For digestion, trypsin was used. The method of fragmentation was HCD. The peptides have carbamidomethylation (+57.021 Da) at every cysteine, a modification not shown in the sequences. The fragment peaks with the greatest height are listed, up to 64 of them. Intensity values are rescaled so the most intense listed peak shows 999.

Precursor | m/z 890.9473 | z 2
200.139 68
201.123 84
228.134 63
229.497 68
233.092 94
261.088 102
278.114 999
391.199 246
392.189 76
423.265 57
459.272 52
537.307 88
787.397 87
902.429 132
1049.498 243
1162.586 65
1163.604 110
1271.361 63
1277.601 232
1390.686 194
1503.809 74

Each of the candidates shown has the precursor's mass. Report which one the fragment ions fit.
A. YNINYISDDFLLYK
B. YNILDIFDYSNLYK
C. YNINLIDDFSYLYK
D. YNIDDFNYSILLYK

B = YNILDIFDYSNLYK.

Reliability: 99%
Fragment annotation: 200.139 is internal-NI-CO, 228.134 is internal-NI, 261.088 is b2-NH3, 278.114 is b2, 391.199 is b3, 423.265 is y3, 537.307 is y4, 787.397 is y6, 902.429 is y7, 1049.498 is y8, 1162.586 is y9, 1277.601 is y10, 1390.686 is y11